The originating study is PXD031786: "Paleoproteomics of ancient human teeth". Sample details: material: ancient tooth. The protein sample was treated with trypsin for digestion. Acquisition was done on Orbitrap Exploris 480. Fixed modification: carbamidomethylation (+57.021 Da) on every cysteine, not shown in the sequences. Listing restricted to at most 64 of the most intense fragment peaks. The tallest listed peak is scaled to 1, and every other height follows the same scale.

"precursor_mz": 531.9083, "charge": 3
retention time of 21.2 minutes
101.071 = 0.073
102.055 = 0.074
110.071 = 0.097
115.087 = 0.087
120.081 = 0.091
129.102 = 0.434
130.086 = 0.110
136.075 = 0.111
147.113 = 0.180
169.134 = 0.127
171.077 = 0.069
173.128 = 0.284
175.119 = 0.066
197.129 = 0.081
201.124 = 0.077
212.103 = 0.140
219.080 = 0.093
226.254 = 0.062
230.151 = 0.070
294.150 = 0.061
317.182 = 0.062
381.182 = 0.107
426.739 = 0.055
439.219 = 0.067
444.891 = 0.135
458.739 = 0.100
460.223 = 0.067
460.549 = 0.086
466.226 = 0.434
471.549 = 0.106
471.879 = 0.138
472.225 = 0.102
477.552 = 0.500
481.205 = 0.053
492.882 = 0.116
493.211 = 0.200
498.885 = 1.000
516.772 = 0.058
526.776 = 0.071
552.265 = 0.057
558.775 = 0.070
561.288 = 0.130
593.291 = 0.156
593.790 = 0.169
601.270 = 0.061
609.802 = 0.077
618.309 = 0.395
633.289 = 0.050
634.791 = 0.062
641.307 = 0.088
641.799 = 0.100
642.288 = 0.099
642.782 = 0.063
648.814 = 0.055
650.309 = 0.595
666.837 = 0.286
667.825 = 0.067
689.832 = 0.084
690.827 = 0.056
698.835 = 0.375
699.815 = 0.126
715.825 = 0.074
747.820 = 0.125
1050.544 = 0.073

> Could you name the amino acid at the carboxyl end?
Lysine, symbol K.

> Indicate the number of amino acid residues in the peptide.
It has 13 residues.

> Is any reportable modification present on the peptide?
Yes - phosphorylation on S4 and oxidation on M12.

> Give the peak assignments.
{"y1 +K": 147.113, "y2 +M(ox)": 294.150, "y3 +S": 381.182, "y7²⁺": 458.739, "y9²⁺ +AE": 558.775, "y10²⁺ +S(ph)": 642.288, "y12²⁺ +PN": 747.820, "y12³⁺": 498.885, "b2 +VP": 197.129, "y1-H2O": 129.102, "y1-NH3": 130.086, "y2-CH4SO": 230.151, "y3-CH4SO": 317.182, "y7-CH4SO²⁺": 426.739, "y9-CH4SO²⁺": 526.776, "y10-H3PO4²⁺": 593.291, "y11-H3PO4²⁺": 650.309, "y12-H3PO4²⁺": 698.835, "y12-CH4SO²⁺": 715.825, "a2": 169.134, "Imm-E": 102.055, "Imm-H": 110.071, "y10-H3PO4²⁺ M+1": 593.790}

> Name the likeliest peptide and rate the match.
VPNS(ph)AEERLHSM(ox)K (0.98)